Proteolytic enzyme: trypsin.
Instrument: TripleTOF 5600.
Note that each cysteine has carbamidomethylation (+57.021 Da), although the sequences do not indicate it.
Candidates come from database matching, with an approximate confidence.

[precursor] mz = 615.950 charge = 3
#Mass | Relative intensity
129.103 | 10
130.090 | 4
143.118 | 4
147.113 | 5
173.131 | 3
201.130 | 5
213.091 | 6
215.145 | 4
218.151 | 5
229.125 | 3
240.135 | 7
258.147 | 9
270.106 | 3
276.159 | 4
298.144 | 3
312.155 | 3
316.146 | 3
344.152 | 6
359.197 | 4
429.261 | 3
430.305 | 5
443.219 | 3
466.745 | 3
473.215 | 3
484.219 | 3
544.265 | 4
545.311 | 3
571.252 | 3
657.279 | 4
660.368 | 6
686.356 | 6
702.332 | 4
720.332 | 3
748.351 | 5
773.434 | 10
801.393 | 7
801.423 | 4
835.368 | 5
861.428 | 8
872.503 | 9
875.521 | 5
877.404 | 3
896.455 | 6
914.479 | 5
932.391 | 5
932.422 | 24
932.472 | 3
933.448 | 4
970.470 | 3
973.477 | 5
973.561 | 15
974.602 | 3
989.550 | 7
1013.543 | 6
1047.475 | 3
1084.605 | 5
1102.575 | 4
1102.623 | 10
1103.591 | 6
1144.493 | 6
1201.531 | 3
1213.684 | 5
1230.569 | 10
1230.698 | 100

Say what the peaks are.
  147.113 y1
  276.159 y2
  720.332 y6
  835.368 y7
  932.422 y8
  1144.493 y10
  1201.531 y11
  316.146 b3
  544.265 b5
  702.332 b7
  129.103 y1-H2O
  258.147 y2-H2O
  298.144 b3-H2O
  173.131 a2

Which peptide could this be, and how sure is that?
TVDIDTGPDPDDTLDEK, 99%